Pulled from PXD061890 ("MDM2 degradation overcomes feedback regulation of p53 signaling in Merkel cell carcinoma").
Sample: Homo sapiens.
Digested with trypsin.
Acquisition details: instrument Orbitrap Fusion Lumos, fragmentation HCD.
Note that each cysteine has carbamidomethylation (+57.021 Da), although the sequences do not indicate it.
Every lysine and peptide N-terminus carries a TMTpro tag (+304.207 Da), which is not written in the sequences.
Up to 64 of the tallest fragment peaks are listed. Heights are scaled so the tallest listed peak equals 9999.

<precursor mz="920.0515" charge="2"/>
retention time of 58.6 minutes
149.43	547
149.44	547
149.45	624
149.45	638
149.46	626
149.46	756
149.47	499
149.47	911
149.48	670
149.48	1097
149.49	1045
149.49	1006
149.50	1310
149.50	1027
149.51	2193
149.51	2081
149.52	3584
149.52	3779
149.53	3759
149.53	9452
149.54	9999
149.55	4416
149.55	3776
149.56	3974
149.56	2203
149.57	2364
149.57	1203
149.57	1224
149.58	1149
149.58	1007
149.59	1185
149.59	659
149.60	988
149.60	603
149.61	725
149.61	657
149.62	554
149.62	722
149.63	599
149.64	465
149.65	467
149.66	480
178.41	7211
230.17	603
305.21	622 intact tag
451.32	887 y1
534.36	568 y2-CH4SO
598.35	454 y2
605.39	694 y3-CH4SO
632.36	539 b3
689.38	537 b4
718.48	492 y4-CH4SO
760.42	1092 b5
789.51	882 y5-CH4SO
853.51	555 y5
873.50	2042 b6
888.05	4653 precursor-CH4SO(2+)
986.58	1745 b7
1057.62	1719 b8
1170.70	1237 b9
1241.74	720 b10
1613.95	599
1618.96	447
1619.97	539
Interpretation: PTEGALIALAM(ox)K
Probability correct: 0.90
Modifications: oxidation on M11 | Formula: C70[13C]14H145N15[15N]4O23S | Intensity explained: 19% | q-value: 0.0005 | Source protein: Calcium-transporting ATPase type 2C member 1 (ATP2C1, P98194)